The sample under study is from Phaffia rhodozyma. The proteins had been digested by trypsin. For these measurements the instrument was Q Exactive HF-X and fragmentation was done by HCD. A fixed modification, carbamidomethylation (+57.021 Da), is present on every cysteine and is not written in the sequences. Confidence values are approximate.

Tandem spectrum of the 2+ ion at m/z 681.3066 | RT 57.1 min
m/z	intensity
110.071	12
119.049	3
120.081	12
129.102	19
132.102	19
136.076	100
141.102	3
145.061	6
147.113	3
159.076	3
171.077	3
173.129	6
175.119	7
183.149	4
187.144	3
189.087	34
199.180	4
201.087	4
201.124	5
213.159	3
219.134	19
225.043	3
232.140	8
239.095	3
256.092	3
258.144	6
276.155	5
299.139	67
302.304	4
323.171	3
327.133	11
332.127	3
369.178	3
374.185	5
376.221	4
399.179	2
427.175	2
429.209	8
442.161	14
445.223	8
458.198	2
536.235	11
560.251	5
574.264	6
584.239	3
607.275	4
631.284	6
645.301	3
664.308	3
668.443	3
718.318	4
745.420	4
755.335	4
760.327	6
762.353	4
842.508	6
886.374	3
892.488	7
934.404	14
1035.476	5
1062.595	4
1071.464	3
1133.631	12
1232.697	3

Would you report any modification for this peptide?
Yes, it is modified: a diglycine remnant of ubiquitin on K5.

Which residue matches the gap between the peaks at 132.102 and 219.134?
The two peaks differ by 87.032; this matches serine (S), residue mass 87.032.

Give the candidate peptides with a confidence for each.
YYDAK[+114.0429]MAEGSI
Reliability: 99%
Could also be: nothing close

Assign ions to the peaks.
mz,ion
132.10,y1
136.08,Y immonium
145.06,GS internal
201.09,AE internal
201.12,y2-H2O
219.13,y2
258.14,y3-H2O
276.16,y3
299.14,a2
327.13,b2
332.13,MAE internal
374.19,K[+114.0429]M internal
429.21,DAK[+114.0429] internal
442.16,b3
445.22,AK[+114.0429]M internal
560.25,DAK[+114.0429]M internal
574.26,K[+114.0429]MAE internal
607.28,y6
755.34,b5
886.37,b6
1035.48,y9

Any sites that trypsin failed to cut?
None present.